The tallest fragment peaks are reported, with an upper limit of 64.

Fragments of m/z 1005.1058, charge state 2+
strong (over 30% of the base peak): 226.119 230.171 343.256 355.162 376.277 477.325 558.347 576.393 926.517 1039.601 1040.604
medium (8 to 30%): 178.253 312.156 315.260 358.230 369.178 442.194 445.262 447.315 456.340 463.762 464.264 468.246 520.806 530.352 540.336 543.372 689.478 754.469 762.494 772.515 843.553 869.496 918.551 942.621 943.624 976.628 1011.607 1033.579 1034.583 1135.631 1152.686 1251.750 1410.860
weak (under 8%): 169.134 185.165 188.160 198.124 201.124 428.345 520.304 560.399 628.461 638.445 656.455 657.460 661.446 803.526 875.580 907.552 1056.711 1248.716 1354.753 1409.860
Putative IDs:
* [TMT6plex]-LISLFDDTITTLAK[TMT6plex], 0.99
Modifications: a TMT 6/10/11-plex tag on the N-terminus and a TMT 6/10/11-plex tag on K14
Elemental formula: C87[13C]8H159N17[15N]2O27
Theoretical neutral mass: 2008.1862 Da
Error: +5.4 ppm
Bonds covered: 13 of 13
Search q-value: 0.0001
Taxon: Desulfitobacterium hafniense
Marked peaks: intact tag at 230.17 | a1 at 315.26 | b1 at 343.26 | y1 at 376.28 | a2 at 428.35 | y2 at 447.32 | b2 at 456.34 | b3 at 543.37 | y3 at 560.40 | a4 at 628.46 | b4-H2O at 638.45 | b4 at 656.46 | y4 at 661.45 | y5 at 762.49 | b5 at 803.53 | y6 at 875.58 | b6 at 918.55 | y7 at 976.63 | b7 at 1033.58 | b7 M+1 at 1034.58

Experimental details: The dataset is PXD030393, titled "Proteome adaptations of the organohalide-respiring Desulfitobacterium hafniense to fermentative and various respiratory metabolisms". Species sampled: Desulfitobacterium hafniense DCB-2. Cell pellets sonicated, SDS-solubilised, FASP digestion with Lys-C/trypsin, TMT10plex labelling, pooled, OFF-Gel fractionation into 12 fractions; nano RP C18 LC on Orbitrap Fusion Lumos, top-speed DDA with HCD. Conditions of this sample: strain: DCB-2; material: cells; extract: OFF-Gel peptide fraction; fraction: 01. The sample was digested using trypsin. Spectra from Orbitrap Fusion Lumos, fragmentation method HCD.